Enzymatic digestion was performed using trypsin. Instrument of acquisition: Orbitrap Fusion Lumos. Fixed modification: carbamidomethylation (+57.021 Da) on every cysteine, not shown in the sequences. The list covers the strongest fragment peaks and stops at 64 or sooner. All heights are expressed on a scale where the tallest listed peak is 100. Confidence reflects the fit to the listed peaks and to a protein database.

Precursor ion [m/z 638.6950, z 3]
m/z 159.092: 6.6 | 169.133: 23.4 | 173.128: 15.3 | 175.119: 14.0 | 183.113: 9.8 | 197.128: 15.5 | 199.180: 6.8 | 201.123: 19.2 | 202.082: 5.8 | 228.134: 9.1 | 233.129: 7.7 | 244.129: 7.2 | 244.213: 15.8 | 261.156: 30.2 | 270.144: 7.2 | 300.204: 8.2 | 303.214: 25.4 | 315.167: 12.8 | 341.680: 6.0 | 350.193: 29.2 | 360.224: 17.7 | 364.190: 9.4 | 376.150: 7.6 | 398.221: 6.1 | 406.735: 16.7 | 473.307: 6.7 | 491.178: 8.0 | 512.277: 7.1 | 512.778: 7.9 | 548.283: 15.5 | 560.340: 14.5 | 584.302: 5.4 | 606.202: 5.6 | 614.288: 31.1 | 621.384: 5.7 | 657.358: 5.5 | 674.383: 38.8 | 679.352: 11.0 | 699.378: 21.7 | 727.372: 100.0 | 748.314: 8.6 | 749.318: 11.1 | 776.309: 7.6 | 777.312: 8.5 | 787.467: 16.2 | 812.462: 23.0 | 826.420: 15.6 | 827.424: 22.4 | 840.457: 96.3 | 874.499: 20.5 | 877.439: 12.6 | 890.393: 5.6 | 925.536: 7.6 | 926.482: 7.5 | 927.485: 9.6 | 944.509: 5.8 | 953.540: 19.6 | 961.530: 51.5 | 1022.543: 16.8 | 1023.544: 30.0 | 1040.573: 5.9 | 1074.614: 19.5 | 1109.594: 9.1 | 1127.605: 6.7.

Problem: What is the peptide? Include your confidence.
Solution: IDRDNLLLSSLNSLVNK
Confidence in the match: confident

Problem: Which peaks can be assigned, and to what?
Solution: b6 = 727.372, b7 = 840.457, y9 = 961.530, y6 = 674.383, b5 = 614.288, y2 = 261.156, b9-NH3 = 1023.544, a7 = 812.462, a6 = 699.378, y8 = 874.499, b8 = 953.540, y10 = 1074.614, a2 = 201.123, y3 = 360.224, y7 = 787.467, y5 = 560.340, internal-SLN = 315.167, b6^2 = 364.190, b10-H2O = 1109.594, internal-NL = 228.134, b9-NH3^2 13C = 512.778, y2-NH3 = 244.129, b9-NH3^2 = 512.277, b10 = 1127.605, y4 = 473.307, b9 = 1040.573, y9-NH3 = 944.509, internal-NS = 202.082, y6-NH3 = 657.358

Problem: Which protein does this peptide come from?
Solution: HECT-type E3 ubiquitin transferase (EHI_187180, C4LVT5), residues 311 to 327.